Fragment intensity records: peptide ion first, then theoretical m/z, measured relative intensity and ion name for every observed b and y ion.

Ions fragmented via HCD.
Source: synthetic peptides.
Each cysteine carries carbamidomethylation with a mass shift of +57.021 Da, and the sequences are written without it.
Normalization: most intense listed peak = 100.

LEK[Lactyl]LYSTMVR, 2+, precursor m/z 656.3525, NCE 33
175.119 21 y1
243.134 13 b2
274.187 3 y2
405.228 4 y3
443.250 48 b3
506.276 11 y4
535.289 4 y8(2+)
556.334 2 b4
593.308 43 y5
756.371 100 y6
869.455 76 y7
1069.571 50 y8
1198.614 9 y9

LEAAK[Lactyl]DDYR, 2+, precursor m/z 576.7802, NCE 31
175.119 44 y1
243.134 78 b2
293.166 1 b5(2+)
314.171 22 b3
338.182 71 y2
384.680 10 y5(2+)
408.193 1 b7(2+)
420.198 11 y6(2+)
453.209 14 y3
455.717 5 y7(2+)
520.238 3 y8(2+)
568.236 30 y4
585.324 2 b5
700.351 1 b6
768.352 35 y5
815.378 2 b7
839.389 35 y6
910.427 100 y7
1039.469 18 y8

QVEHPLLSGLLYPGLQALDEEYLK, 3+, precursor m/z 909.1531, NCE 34
147.113 17 y1
228.134 5 b2
260.197 17 y2
357.177 3 b3
409.232 3 b7(2+)
423.260 17 y3
481.259 14 b9(2+)
494.236 21 b4
537.801 8 b10(2+)
552.303 13 y4
591.289 2 b5
594.343 3 b11(2+)
681.345 22 y5
688.359 54 y12(2+)
704.373 10 b6
769.891 6 y13(2+)
796.372 26 y6
817.457 17 b7
904.489 9 b8
909.456 27 y7
961.510 54 b9
980.494 45 y8
1074.594 75 b10
1108.552 20 y9
1187.678 53 b11
1221.636 10 y10
1278.658 25 y11
1350.742 28 b12
1375.710 100 y12
1538.774 6 y13

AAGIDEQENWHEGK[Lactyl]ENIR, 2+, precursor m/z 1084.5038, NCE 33
143.081 7 b2
175.119 36 y1
200.103 23 b3
288.203 9 y2
313.187 6 b4
402.246 14 y3
428.214 9 b5
531.289 20 y4
557.257 7 b6
677.829 8 y10(2+)
731.405 10 y5
788.426 74 y6
806.379 6 y12(2+)
814.358 6 b8
870.900 11 y13(2+)
917.469 56 y7
928.401 16 b9
928.414 16 y14(2+)
1013.467 8 y16(2+)
1054.528 100 y8
1240.607 37 y9
1251.539 6 b11
1354.650 37 y10
1380.582 12 b12
1483.692 24 y11
1611.751 7 y12
1855.821 8 y14